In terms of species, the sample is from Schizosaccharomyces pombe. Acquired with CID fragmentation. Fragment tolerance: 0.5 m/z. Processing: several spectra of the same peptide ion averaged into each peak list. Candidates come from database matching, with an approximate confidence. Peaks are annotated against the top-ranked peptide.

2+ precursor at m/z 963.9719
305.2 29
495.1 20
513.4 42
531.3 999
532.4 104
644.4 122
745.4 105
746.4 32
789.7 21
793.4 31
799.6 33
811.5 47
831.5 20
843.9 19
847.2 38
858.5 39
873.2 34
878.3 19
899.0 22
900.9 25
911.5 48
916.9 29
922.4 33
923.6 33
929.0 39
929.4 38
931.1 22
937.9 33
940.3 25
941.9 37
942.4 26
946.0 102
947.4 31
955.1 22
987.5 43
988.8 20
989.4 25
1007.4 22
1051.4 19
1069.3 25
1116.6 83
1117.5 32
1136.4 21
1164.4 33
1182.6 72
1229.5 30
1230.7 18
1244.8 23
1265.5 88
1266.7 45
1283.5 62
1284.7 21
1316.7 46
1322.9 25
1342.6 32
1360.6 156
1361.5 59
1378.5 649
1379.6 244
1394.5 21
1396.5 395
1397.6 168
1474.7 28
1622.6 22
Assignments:
  305.2 y3
  531.3 y5
  532.4 y5+i
  644.4 y6
  745.4 y7
  746.4 y7+i
  793.4 b8-H2O
  858.5 y8
  922.4 b9-H2O
  940.3 b9
  955.1 precursor-H2O^2
  987.5 y9
  1051.4 b10-H2O
  1116.6 y10
  1117.5 y10+i
  1182.6 b11
  1265.5 b12-H2O
  1266.7 b12-H2O+i
  1283.5 b12
  1284.7 b12+i
  1316.7 y12
  1396.5 b13
  1397.6 b13+i
  1474.7 y14
Top candidate: AYAM[Oxidation]GTSLEELTIPESAK
Certainty: 99%
Calculated mass: 1925.9292 Da | Intensity explained: 55% | Order not shown by the fragments: A1-M4, G5-T6, S7-L8, P14-E15, S16-K18